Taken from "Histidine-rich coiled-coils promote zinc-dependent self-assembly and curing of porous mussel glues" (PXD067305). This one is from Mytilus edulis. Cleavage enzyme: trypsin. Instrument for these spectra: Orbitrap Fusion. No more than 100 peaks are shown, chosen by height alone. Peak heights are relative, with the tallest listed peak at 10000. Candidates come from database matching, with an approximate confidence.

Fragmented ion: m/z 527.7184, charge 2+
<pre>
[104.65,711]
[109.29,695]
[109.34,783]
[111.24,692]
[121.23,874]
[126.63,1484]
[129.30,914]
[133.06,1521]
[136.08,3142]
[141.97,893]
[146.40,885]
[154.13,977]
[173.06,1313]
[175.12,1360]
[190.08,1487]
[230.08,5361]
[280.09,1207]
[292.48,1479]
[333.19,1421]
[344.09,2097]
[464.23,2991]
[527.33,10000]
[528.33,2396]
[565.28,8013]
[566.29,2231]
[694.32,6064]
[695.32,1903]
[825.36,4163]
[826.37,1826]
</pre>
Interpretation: DNMETMSAR (prob. 99%)
PTMs: none | Formula: C39H67N13O17S2 | Mass error: +0.3 ppm | Cleavages seen: 6 of 8
Annotation:
ion	m/z
y1+	175.12
b2+	230.08
y3+	333.19
b3-NH3+	344.09
y4+	464.23
y5+	565.28
y5+ isotope	566.29
y6+	694.32
y6+ isotope	695.32
y7+	825.36
y7+ isotope	826.37